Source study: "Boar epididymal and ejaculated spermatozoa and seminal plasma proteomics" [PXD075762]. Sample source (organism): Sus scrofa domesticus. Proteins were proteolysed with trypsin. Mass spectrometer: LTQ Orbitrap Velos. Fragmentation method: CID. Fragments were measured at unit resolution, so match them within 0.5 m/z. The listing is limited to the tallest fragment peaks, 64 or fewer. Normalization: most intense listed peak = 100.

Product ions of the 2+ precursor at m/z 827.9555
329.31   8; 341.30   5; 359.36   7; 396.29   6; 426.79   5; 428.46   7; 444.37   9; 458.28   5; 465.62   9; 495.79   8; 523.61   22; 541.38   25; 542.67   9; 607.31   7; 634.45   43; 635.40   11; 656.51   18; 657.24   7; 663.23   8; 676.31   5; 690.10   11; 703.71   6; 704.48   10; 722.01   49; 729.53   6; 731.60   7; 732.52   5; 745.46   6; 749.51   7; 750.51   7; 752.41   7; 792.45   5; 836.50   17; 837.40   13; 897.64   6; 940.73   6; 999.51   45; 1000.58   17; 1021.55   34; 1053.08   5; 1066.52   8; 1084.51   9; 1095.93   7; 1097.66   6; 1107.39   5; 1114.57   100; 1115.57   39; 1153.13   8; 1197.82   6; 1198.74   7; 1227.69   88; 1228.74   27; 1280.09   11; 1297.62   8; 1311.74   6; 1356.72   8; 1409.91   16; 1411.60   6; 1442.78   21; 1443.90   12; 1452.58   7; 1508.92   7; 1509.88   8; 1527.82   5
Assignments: 1114.57 (y9), 1227.69 (y10), 722.01 (y12^2), 999.51 (y8), 634.45 (y5), 1115.57 (y9 13C), 1021.55 (b9), 1228.74 (y10 13C), 541.38 (b5), 1442.78 (y12), 656.51 (b6), 1000.58 (y8 13C), 836.50 (y7), 1409.91 (b12), 1443.90 (y12 13C), 635.40 (y5 13C), 1509.88 (b13 13C), 359.36 (y3), 749.51 (y6), 1508.92 (b13), 428.46 (b4), 341.30 (y3-18)
Call: VISKLDYSDFQIVK
Certainty: 99%
PTMs: none
Molecular formula: C77H123N17O23
Error: -0.8 ppm
Explained intensity: 66%
Protein: Acylphosphatase-1 (ACYP1, P24540)
Position in protein: 88-101
Observed mass: 1653.896 Da
Residues whose order the peaks leave open: V1-I2, S3-K4, F10-Q11